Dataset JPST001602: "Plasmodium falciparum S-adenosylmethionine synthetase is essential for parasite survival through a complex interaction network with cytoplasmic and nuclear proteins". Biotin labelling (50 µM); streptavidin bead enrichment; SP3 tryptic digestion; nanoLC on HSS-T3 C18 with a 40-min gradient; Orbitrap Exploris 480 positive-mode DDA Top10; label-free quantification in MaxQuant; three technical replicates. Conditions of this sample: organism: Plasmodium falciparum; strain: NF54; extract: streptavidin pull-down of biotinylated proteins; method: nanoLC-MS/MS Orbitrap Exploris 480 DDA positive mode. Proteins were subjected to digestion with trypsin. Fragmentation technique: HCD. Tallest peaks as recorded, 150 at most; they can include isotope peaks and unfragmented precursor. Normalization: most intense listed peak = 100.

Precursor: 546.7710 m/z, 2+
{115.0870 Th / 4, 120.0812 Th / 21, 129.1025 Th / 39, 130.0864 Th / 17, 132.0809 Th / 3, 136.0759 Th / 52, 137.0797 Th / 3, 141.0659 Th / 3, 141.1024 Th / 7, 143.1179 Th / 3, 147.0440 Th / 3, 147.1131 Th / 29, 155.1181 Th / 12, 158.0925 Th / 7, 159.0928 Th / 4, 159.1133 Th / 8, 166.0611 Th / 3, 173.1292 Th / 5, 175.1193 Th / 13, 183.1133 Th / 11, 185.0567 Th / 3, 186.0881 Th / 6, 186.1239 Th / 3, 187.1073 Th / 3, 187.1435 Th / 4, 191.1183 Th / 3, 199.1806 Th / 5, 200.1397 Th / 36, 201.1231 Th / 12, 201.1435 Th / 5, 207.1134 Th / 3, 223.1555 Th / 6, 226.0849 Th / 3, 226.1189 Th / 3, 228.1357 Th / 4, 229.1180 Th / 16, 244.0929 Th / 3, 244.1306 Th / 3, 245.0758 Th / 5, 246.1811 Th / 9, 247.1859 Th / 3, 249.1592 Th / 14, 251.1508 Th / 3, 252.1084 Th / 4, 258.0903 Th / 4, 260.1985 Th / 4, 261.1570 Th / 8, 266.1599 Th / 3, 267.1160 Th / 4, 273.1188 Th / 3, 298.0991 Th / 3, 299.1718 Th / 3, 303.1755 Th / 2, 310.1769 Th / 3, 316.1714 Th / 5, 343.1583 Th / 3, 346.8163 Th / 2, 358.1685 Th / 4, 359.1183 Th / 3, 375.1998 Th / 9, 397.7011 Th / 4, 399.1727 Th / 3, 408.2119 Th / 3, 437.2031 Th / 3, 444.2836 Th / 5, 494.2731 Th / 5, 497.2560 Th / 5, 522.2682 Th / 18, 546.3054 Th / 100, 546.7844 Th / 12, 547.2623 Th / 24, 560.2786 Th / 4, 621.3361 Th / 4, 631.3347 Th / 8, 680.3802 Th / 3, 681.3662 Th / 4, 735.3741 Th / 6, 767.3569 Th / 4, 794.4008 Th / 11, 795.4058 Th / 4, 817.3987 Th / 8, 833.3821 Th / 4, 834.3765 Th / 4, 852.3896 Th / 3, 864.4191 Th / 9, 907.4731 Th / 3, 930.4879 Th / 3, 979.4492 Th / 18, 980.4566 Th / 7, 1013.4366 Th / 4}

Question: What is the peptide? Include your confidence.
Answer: IDENVFNNK - high, 99%

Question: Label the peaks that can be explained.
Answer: 129.1025 -> y1-H2O; 147.1131 -> y1; 120.0812 -> immonium F; 979.4492 -> y8; 522.2682 -> y4; 130.0864 -> y1-NH3; 229.1180 -> b2; 201.1231 -> a2; 864.4191 -> y7; 375.1998 -> y3; 261.1570 -> y2; 980.4566 -> y8 isotope; 735.3741 -> y6; 621.3361 -> y5; 358.1685 -> y3-NH3; 359.1183 -> int DEN; 244.1306 -> y2-NH3